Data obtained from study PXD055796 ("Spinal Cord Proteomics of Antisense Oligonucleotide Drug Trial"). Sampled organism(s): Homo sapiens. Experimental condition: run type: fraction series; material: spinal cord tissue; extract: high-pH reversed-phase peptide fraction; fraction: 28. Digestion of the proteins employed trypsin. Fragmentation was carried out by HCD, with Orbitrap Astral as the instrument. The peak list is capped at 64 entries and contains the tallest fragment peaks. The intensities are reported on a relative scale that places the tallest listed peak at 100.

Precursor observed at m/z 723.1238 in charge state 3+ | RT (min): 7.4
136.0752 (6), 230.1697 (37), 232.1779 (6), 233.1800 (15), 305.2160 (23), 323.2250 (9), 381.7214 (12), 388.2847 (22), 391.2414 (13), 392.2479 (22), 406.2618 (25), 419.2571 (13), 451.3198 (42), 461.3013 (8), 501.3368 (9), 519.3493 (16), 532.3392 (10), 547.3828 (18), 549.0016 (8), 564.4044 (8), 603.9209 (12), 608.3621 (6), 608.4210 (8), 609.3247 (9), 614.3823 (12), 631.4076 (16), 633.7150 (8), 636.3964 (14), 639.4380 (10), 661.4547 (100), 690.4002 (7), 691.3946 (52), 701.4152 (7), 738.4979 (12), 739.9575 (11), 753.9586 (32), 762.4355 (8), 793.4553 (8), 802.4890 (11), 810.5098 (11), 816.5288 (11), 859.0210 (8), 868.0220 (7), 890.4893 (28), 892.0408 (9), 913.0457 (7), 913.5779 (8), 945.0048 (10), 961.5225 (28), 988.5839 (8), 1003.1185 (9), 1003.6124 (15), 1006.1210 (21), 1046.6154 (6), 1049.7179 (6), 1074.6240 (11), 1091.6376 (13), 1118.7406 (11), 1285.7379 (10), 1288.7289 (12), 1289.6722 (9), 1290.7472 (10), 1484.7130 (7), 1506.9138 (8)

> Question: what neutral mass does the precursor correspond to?
Take the m/z, subtract 1.00728, multiply what remains by 3, and you get 2166.350 Da.

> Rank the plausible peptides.
[TMTpro]-TLGDAQALK[TMTpro]PLK[TMTpro]
Reliability: 0.99

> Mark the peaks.
661.45 → y3
691.39 → b4
451.32 → y1
753.96 → b9²⁺
961.52 → b7
890.49 → b6
406.26 → b1
305.22 → intact tag
547.38 → y4²⁺
519.35 → b2
603.92 → y5²⁺
1074.62 → b8
802.49 → b10²⁺
639.44 → y6²⁺
501.34 → b2-H2O
762.44 → b5
564.40 → y2
1506.91 → b9
859.02 → b11²⁺
1046.62 → a8

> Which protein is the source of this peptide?
Inverted formin-2 (INF2, Q27J81), residues 1104 to 1115.

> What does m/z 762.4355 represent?
m/z 762.4355 is b5: the first 5 residues (TLGDA), charge 1+.